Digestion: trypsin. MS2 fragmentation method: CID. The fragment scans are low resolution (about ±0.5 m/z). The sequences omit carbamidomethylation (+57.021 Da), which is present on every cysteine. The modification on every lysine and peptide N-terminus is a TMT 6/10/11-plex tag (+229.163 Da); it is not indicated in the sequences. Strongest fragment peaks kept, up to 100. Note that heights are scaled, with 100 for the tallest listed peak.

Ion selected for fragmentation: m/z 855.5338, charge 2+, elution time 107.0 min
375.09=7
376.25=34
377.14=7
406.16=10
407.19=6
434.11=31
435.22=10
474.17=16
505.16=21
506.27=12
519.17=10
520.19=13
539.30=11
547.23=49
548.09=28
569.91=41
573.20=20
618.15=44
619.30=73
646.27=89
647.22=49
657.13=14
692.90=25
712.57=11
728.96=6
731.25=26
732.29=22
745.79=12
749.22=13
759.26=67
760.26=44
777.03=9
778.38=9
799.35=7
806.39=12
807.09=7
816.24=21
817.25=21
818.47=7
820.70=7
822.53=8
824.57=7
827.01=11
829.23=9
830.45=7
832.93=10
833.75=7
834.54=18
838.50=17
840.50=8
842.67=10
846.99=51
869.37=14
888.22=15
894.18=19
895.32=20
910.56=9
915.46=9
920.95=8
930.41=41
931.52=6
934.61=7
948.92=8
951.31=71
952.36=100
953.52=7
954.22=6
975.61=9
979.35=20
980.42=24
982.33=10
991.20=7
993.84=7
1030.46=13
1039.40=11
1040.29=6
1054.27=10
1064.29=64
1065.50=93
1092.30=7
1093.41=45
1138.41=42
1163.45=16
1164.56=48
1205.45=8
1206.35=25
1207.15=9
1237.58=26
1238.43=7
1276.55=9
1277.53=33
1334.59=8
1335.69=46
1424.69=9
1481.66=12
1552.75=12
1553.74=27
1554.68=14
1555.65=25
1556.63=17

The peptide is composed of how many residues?
The peptide is 11 residues long.

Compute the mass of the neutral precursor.
It is 1709.053 Da, since (m/z − 1.00728) × 2 gives that value.

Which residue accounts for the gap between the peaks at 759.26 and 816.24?
Here the gap is 56.98, a match for glycine (G) with its residue mass of 57.02.

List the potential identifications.
1. GFLVIGYLLEK - 99%

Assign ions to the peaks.
y1 at 376.25 | y1 M+1 at 377.14 | a2 at 406.16 | b2 at 434.11 | b2 M+1 at 435.22 | y2 at 505.16 | a3 at 519.17 | b3 at 547.23 | y3 at 618.15 | b4 at 646.27 | b4 M+1 at 647.22 | y4 at 731.25 | b5 at 759.26 | b6-NH3 at 799.35 | b6 at 816.24 | y5 at 894.18 | y6 at 951.31 | b7 at 979.35 | y7 at 1064.29 | b8 at 1092.30 | y8 at 1163.45 | b9 at 1205.45 | y9 at 1276.55 | b10 at 1334.59